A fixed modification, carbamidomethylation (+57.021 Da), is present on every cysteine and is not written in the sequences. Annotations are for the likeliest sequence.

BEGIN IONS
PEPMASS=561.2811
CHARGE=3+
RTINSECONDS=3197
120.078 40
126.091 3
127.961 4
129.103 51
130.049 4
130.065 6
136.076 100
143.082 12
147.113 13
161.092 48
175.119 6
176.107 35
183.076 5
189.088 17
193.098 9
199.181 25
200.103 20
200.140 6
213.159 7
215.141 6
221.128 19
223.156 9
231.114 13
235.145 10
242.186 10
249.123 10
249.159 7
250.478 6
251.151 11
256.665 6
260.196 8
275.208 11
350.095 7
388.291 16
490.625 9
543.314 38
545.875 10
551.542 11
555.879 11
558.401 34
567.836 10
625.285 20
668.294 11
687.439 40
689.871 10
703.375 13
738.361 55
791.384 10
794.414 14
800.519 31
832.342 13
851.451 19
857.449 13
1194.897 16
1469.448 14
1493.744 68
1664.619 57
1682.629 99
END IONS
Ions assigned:
mz,ion
147.113,y1 +K
275.208,y2 +K
388.291,y3 +L
558.401,y5 +GI
687.439,y6 +E
800.519,y7 +L
689.871,y12^2+
1493.744,y13 +D
189.088,b2 +TS
129.103,y1-H2O
738.361,y13-H2O^2+
161.092,a2
136.076,immonium Y
Sequence: TSDGYNDELEGILKK, very strong, 99%
Mods: none
Chemical formula: C72H116N18O28
Mass error: +0.5 ppm
Explained intensity: 42%
Bond coverage: 8 of 14
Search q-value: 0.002
Protein match: P-type sodium-transporting ATPase4 (ATP4, A0A143ZZK9)
Protein positions: 1137-1151
Protein's organism: Plasmodium falciparum
Neutral mass: 1680.821 Da
Order not fixed by the main ion series: T1-S2, G4-E8, G11-I12

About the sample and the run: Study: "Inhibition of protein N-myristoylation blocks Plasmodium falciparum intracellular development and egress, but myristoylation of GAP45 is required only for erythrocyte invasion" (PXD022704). Biological source: Plasmodium falciparum 3D7. The sample: strain: 3D7; material: schizont-stage parasites (saponin-lysed infected erythrocytes); treatment: vehicle (DMSO); time: 11 hours labelling, 34 to 45 hours post-invasion; medium: RPMI 1640 with Albumax II; extract: YnMyr-labelled proteins, neutravidin enriched. The peptides come from proteins digested with trypsin. Recorded on Q Exactive.